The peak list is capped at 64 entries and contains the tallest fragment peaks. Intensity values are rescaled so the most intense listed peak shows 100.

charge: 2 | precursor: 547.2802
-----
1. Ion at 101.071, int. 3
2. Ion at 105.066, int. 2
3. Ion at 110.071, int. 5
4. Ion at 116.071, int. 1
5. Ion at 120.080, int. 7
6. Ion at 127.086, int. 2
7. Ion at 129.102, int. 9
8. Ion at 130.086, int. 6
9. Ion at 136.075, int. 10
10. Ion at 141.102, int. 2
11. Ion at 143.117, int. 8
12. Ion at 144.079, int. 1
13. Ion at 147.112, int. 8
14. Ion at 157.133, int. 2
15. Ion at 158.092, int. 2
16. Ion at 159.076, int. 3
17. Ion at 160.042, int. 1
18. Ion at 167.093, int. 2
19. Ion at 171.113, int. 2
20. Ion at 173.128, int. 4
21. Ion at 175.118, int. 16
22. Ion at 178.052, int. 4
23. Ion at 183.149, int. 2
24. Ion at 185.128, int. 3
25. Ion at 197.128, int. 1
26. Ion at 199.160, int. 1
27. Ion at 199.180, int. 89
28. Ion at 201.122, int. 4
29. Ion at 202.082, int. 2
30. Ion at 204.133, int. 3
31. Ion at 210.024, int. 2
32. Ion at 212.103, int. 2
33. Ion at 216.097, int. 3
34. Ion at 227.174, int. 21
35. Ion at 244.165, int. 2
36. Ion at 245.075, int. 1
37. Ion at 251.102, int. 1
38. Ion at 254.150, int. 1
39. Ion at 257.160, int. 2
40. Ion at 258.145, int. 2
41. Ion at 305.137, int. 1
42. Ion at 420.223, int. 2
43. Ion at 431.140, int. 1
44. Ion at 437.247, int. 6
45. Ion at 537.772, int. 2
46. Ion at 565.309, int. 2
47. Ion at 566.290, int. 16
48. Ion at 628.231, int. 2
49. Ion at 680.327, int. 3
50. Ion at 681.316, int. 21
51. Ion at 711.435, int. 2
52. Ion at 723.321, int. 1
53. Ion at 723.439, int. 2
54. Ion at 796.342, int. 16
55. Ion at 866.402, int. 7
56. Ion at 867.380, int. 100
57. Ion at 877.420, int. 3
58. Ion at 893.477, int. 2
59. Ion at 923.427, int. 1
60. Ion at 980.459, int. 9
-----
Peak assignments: immonium Y (136.075) | IA-CO internal (157.133) | y1-NH3 (158.092) | y1 (175.118) | IA internal (185.128) | a2 (199.180) | b2 (227.174) | DQ(deam) internal (245.075) | y2-NH3 (257.160) | y3-NH3 (420.223) | ADDQ(deam) internal (431.140) | y3 (437.247) | y4 (566.290) | y5 (681.316) | y6 (796.342) | y7 (867.380) | y8 (980.459)
Peptide matches:
* LIADDQ(deam)YVR | almost certain
Calculated mass: 1092.5451 Da
Precursor mass error: +0.6 ppm
Share of listed intensity explained: 72%
Bonds covered: 7 of 8

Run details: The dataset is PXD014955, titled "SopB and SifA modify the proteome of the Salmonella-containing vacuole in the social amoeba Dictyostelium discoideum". Organisms in this study: Dictyostelium discoideum and Salmonella enterica subsp. enterica serovar Typhimurium str. 14028S. Conditions of this sample: fraction: gel slice 6. The protease here was trypsin. Mass spectrometer Q Exactive, fragmentation HCD.